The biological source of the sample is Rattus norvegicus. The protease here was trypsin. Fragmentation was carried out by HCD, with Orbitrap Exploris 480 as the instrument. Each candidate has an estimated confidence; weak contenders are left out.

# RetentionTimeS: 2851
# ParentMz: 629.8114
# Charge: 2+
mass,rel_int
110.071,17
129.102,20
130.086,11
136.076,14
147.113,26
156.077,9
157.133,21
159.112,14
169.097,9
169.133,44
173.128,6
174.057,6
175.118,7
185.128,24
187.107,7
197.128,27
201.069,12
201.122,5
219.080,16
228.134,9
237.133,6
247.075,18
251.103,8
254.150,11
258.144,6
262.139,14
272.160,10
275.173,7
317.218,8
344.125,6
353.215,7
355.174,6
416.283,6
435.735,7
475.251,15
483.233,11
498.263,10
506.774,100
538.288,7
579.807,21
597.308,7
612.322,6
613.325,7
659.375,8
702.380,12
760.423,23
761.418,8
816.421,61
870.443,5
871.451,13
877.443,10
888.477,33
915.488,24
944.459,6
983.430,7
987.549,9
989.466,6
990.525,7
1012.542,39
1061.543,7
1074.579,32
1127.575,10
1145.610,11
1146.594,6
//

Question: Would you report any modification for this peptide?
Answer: No modifications to list.

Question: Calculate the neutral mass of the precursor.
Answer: Evaluating 2 × (m/z − 1.00728) gives 1257.608 Da.

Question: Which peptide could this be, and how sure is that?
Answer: MDPVNNINVDK
Confidence: high
Runners-up: none close

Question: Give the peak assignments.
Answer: 506.774: y9++, 816.421: y7, 1012.542: y9, 147.113: y1, 915.488: y8, 129.102: y1-H2O, 247.075: b2, 219.080: a2, 475.251: y4, 262.139: y2, 702.380: y6, 130.086: y1-NH3, 1127.575: y10, 498.263: y9-NH3++, 344.125: b3